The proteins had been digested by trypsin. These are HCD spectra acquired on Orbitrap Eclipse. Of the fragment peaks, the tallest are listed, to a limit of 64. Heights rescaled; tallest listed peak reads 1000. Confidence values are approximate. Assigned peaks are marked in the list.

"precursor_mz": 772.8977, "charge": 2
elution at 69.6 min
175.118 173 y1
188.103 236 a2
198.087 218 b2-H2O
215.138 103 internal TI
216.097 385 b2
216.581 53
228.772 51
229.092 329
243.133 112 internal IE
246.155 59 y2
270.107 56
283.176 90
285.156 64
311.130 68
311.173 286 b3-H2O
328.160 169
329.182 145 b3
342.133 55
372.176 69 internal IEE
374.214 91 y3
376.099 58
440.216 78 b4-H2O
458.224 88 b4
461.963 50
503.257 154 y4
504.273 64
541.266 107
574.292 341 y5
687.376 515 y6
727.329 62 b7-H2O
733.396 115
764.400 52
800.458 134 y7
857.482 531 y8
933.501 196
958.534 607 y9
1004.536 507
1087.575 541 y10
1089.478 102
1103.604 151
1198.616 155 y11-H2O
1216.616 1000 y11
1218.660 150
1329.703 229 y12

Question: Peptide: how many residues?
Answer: A total of 14 residues.

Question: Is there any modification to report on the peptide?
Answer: The answer is no.

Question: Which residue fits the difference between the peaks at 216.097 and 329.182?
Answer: With a residue mass of 113.084, leucine or isoleucine (L/I) matches the gap of 113.085.

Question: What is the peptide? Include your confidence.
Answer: NTIEETGILAEQAR
Confidence in the match: 99%